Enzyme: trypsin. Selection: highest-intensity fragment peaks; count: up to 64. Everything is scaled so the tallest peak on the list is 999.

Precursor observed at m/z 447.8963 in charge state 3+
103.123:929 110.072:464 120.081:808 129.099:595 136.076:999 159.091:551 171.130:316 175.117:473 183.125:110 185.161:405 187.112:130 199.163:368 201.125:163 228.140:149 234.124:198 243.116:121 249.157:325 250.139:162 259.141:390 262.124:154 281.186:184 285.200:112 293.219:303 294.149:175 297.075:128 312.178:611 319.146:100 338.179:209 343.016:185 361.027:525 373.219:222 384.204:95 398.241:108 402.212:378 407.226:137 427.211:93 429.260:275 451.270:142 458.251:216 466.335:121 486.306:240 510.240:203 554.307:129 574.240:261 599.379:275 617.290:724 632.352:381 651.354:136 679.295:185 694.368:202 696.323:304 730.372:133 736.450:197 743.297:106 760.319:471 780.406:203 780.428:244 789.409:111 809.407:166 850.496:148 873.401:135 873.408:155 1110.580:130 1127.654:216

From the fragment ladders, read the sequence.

For the precursor at m/z 447.8963 in charge state 3+, the neutral mass is 1340.667 Da.

Here is the y series, read from the C-terminus and starting from water plus a proton (19.018):
y1 175.117: +156.099 = R
y2 312.178: +137.061 = H
y3 427.211: +115.033 = D
y4 574.240: +147.029 = M(+15.99)
y5 760.319: +186.079 = W
y6 873.401: +113.082 = L/I
From the last y ion to the whole peptide (MH+): 468.27 = an unread stretch

The steps fix [468.27]LWM[Oxidation]DHR, where a mass stands for residues that they leave open. L = Leu or Ile.

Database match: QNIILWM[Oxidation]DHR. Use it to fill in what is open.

QNII weighs 468.270, for the gap of 468.27.
Whole peptide: calculated 1340.666 Da, measured 1340.667.

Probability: 0.99
Labelled peaks:
312.18	y2
159.09	W immonium
175.12	y1
760.32	y5
110.07	H immonium
696.32	y5-CH4SO
574.24	y4
338.18	b3-H2O
510.24	y4-CH4SO
809.41	y6-CH4SO
451.27	b4-H2O
873.40	y6
743.30	y5-NH3
427.21	y3